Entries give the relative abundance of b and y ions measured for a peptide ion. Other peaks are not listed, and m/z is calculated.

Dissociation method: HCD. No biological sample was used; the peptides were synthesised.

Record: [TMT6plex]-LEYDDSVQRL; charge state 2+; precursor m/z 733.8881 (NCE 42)
132.102 3 y(1)
288.203 12 y(2)
343.254 52 b(1)
416.262 10 y(3)
472.297 63 b(2)
515.330 5 y(4)
602.362 100 y(5)
635.360 20 b(3)
668.341 6 b(9)^2+
717.389 47 y(6)
750.387 49 b(4)
832.416 6 y(7)
865.414 90 b(5)
952.446 51 b(6)
995.479 13 y(8)
1051.515 10 b(7)
1124.522 15 y(9)

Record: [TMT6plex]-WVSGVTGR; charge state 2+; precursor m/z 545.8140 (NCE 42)
175.119 100 y(1)
232.140 25 y(2)
333.188 19 y(3)
416.250 97 b(1)
432.257 6 y(4)
489.278 20 y(5)
515.318 37 b(2)
576.310 49 y(6)
602.350 27 b(3)
659.371 98 b(4)
675.378 52 y(7)
758.440 34 b(5)
859.488 8 b(6)

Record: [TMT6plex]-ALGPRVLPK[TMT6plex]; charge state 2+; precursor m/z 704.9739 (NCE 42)
301.207 63 b(1)
362.737 7 b(5)^2+
376.276 25 y(1)
412.271 2 b(6)^2+
414.291 45 b(2)
421.295 1 y(5)^2+
468.813 2 b(7)^2+
469.821 5 y(6)^2+
471.313 31 b(3)
473.328 100 y(2)
498.332 5 y(7)^2+
554.874 5 y(8)^2+
586.413 18 y(3)
685.481 8 y(4)
724.467 14 b(5)
823.535 5 b(6)
936.619 8 b(7)
938.635 3 y(6)
995.656 6 y(7)
1033.672 1 b(8)
1108.740 4 y(8)

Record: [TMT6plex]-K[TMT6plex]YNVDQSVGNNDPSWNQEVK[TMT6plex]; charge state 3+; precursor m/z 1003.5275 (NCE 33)
294.218 2 b(1)^2+
375.749 3 b(2)^2+
376.276 69 y(1)
423.748 1 y(5)^2+
432.771 10 b(3)^2+
475.344 44 y(2)
482.305 8 b(4)^2+
516.787 2 y(6)^2+
539.818 100 b(5)^2+
587.428 11 b(1)
603.848 34 b(6)^2+
604.387 38 y(3)
608.830 37 y(8)^2+
647.364 67 b(7)^2+
666.343 2 y(9)^2+
696.898 32 b(8)^2+
725.409 18 b(9)^2+
732.445 27 y(4)
750.491 4 b(2)
782.430 19 b(10)^2+
839.452 14 b(11)^2+
846.488 42 y(5)
864.534 6 b(3)
896.965 71 b(12)^2+
945.492 2 b(13)^2+
963.603 6 b(4)
989.008 6 b(14)^2+
1032.568 13 y(6)
1078.630 16 b(5)
1082.047 1 b(15)^2+
1119.600 8 y(7)
1139.069 2 b(16)^2+
1206.688 7 b(6)
1216.652 45 y(8)
1293.720 7 b(7)
1331.679 5 y(9)
1392.789 5 b(8)
1445.722 2 y(10)
1449.810 2 b(9)
1563.853 2 b(10)
1616.787 3 y(12)
1792.923 2 b(12)

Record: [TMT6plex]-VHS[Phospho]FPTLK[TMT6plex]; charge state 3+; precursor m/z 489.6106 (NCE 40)
233.652 13 b(2)^2+
317.152 8 b(3)^2+
329.239 31 b(1)
344.234 17 y(4)^2+
376.276 62 y(1)
466.298 15 b(2)
489.360 100 y(2)
590.407 59 y(3)
687.460 36 y(4)

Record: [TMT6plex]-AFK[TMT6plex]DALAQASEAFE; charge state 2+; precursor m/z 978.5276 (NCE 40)
148.060 12 y(1)
295.129 27 y(2)
301.207 26 b(1)
448.276 12 b(2)
588.363 78 b(7)^2+
652.392 100 b(8)^2+
687.911 38 b(9)^2+
731.427 23 b(10)^2+
795.948 10 b(11)^2+
805.534 5 b(3)
831.467 3 b(12)^2+
920.561 31 b(4)
991.598 16 b(5)
1104.682 10 b(6)
1175.719 10 b(7)
1303.777 5 b(8)
1374.815 1 b(9)

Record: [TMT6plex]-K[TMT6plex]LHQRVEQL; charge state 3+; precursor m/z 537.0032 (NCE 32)
132.102 27 y(1)
260.160 19 y(2)
294.218 49 b(1)^2+
350.760 62 b(2)^2+
419.289 100 b(3)^2+
455.249 24 y(7)^2+
483.318 19 b(4)^2+
587.428 16 b(1)
675.424 70 b(7)^2+
739.454 73 b(8)^2+
772.431 49 y(6)
909.490 43 y(7)
1022.574 32 y(8)

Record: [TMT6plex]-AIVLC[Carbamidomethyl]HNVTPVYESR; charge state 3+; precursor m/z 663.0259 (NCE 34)
175.119 5 y(1)
262.151 20 y(2)
301.207 4 b(1)
375.693 3 y(6)^2+
391.194 2 y(3)
414.291 11 b(2)
462.270 29 b(6)^2+
513.360 28 b(3)
519.292 100 b(7)^2+
554.257 5 y(4)
568.826 28 b(8)^2+
601.302 7 y(10)^2+
619.350 14 b(9)^2+
626.444 34 b(4)
653.325 4 y(5)
667.876 2 b(10)^2+
681.317 2 y(11)^2+
717.410 2 b(11)^2+
750.378 75 y(6)
786.474 50 b(5)
851.426 45 y(7)
863.463 2 b(13)^2+
923.533 3 b(6)
950.494 29 y(8)
1064.537 27 y(9)
1201.596 4 y(10)
1237.693 1 b(9)
1361.627 1 y(11)

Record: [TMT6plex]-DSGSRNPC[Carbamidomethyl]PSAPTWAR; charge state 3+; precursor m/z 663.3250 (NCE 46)
175.119 100 y(1)
246.156 15 y(2)
345.197 46 b(1)
366.696 26 b(5)^2+
423.717 19 b(6)^2+
432.229 27 b(2)
472.243 7 b(7)^2+
489.251 37 b(3)
533.283 8 y(4)
552.259 29 b(8)^2+
576.283 39 b(4)
600.785 4 b(9)^2+
630.336 58 y(5)
644.301 47 b(10)^2+
679.820 27 b(11)^2+
701.373 15 y(6)
728.346 6 b(12)^2+
778.873 5 y(14)^2+
788.405 26 y(7)
822.389 6 y(15)^2+
846.427 5 b(6)
885.458 91 y(8)
1045.488 13 y(9)
1142.541 41 y(10)
1256.584 9 y(11)
1358.632 6 b(11)

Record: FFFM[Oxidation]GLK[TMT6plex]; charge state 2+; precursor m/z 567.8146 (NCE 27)
295.144 33 b(2)
347.212 14 y(4)^2+
376.276 52 y(1)
420.746 88 y(5)^2+
442.213 21 b(3)
489.360 19 y(2)
494.280 19 y(6)^2+
546.381 100 y(3)
589.248 10 b(4)
693.417 35 y(4)
840.485 30 y(5)

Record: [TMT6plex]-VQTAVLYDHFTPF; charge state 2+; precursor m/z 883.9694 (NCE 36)
166.086 2 y(1)
263.139 28 y(2)
329.239 14 b(1)
364.187 6 y(3)
457.297 17 b(2)
558.345 11 b(3)
628.845 60 b(9)^2+
629.382 42 b(4)
648.314 2 y(5)
702.380 13 b(10)^2+
728.450 69 b(5)
752.904 12 b(11)^2+
801.430 3 b(12)^2+
841.534 52 b(6)
1004.598 16 b(7)
1119.625 100 b(8)
1256.684 5 b(9)
1403.752 2 b(10)

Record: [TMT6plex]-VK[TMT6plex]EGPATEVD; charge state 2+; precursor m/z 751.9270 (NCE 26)
233.113 3 y(2)
329.239 4 b(1)
485.310 1 b(5)^2+
520.829 11 b(6)^2+
571.353 15 b(7)^2+
631.293 2 y(6)
635.874 76 b(8)^2+
685.408 100 b(9)^2+
686.497 2 b(2)
688.315 5 y(7)
815.539 7 b(3)
817.357 1 y(8)
872.561 2 b(4)
1040.651 2 b(6)
1141.698 2 b(7)
1174.615 3 y(9)